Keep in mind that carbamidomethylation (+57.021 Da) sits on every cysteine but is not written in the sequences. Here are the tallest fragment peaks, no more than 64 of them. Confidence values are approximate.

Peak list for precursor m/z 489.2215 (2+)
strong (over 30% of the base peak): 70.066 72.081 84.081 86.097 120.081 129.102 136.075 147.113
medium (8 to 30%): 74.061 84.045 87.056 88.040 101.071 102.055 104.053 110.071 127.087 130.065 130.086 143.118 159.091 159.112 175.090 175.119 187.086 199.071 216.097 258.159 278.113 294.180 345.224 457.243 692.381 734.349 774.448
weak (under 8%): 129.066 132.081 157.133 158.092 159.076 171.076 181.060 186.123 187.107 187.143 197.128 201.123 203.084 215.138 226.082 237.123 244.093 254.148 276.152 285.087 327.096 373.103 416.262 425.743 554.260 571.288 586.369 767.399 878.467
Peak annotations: 84.045: E-H2O immonium; 84.081: K-NH3 immonium; 87.056: a1; 102.055: E immonium; 120.081: F immonium; 129.102: y1-H2O; 130.086: y1-NH3; 136.075: Y immonium; 147.113: y1; 216.097: a2; 226.082: b2-H2O; 244.093: b2; 294.180: y2; 457.243: y3; 554.260: y4-NH3; 571.288: y4; 734.349: y5
Candidate sequences:
#1 NEYNYFK | confident, 99%
Modified residues: none
Elemental formula: C46H60N10O14
Share of listed intensity explained: 34%
Cleavages seen: 5 of 6
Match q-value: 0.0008
Protein: SET domain-containing protein (PTTT1_LOCUS2480, A0A8J9RY90)
Location: 646-652
Organism: Phaeodactylum tricornutum
Residues whose order the peaks leave open: N1-E2

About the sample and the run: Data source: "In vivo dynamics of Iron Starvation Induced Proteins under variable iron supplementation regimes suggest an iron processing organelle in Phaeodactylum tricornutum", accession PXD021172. Origin (species): Phaeodactylum tricornutum. Recorded for this sample: material: cells. Protein digestion was performed with trypsin. Tandem mass spectra were obtained on Q Exactive Plus.